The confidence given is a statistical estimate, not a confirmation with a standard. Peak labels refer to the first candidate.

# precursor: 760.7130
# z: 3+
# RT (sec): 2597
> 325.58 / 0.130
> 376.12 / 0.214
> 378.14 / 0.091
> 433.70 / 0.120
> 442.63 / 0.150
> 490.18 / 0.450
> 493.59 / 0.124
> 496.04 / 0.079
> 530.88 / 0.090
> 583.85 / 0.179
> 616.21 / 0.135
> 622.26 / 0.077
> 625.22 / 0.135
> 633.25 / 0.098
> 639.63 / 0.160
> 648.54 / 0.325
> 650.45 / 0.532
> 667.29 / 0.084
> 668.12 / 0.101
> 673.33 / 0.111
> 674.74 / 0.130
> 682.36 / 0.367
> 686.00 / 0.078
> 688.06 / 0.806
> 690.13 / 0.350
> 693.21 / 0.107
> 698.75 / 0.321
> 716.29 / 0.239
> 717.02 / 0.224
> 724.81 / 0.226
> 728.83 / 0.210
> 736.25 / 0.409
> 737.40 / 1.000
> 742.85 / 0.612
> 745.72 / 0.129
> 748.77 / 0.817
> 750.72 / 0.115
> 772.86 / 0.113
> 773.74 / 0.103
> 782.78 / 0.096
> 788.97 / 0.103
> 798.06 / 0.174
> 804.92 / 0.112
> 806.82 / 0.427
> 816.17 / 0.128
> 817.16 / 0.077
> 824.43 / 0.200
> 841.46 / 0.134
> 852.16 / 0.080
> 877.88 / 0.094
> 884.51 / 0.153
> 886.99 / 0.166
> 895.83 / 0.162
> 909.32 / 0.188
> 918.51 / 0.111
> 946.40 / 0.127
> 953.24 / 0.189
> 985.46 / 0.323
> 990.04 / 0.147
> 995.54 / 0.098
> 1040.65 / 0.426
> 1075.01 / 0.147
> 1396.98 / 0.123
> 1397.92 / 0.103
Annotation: 376.12 = y1 +K(+229.16); 490.18 = y2 +N; 737.40 = y4 +SC(+57.02); 884.51 = y5 +F; 442.63 = y5 2+; 985.46 = y6 +T; 686.00 = y10 2+; 782.78 = y12 2+ +PP; 946.40 = y15 2+ +GNR; 990.04 = y16 2+ +S; 1040.65 = y17 2+ +T; 716.29 = b7; 583.85 = b12 2+; 648.54 = b13 2+ +E; 698.75 = b14 2+ +T; 772.86 = b15 2+ +F; 816.17 = b16 2+ +S; 895.83 = b17 2+ +C(+57.02); 953.24 = b18 2+ +N; 633.25 = y3-NH3; 806.82 = b16-H2O 2+; 886.99 = b17-H2O 2+; 650.45 = y9 2+ or y3
Hits:
1. LSTSGNRPPANAETFSC(+57.02)NK(+229.16) (confident)
Chemical formula: C92[13C]4H155N28[15N]O33S
Theoretical neutral mass: 2279.1167 Da
Precursor error: +0.2 ppm
Cleavages seen: 12 of 18
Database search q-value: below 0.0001
Protein's organism: Homo sapiens
Observed mass: 2279.117 Da

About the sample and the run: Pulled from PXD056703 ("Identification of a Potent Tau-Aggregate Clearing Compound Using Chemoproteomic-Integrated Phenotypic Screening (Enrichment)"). Taxonomy: Homo sapiens. The proteins were cleaved with trypsin. Spectra were recorded on Orbitrap Fusion Lumos using CID fragmentation. Fragment m/z values are accurate only to about 0.5.